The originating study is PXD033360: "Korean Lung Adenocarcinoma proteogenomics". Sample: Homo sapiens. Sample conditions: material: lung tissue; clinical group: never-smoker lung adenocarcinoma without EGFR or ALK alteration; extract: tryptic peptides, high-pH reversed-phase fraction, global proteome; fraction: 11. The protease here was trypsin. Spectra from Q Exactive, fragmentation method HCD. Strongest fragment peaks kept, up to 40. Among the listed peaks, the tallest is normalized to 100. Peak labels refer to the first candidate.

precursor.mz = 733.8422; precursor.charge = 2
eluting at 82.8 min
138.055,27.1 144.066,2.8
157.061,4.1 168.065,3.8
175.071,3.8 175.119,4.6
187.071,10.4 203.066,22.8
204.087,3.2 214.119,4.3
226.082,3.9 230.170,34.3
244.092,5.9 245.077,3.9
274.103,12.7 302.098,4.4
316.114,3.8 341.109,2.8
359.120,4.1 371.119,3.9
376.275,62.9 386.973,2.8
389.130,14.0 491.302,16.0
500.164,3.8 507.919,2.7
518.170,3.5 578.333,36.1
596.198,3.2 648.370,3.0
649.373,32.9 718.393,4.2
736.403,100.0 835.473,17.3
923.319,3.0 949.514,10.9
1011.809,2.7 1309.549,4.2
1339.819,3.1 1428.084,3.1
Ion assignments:
ion	m/z
y1+ +K[TMT6plex]	376.275
y2+ +D	491.302
y3+ +S	578.333
y4+ +A	649.373
y5+ +S	736.403
y6+ +V	835.473
y7+ +N	949.514
b2+ +SD	203.066
b3+ +A	274.103
b4+ +D	389.130
b5+ +E	518.170
y5-H2O+	718.393
b4-H2O+	371.119
b5-H2O+	500.164
a2+	175.071
internal DA	187.071
internal NV	214.119
internal EN-H2O	226.082
internal EN	244.092
internal DE	245.077
internal DAD	302.098
internal ADE	316.114
internal DEN-H2O	341.109
internal DEN	359.120
tag ion	230.170
Call: SDADENVSASDK[TMT6plex] (prob. 99%)
Formula: C55[13C]4H96N15[15N]O27 | Theoretical neutral mass: 1465.6735 Da | Error: -2.5 ppm | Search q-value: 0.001 | Organism: Homo sapiens | Observed mass: 1465.670 Da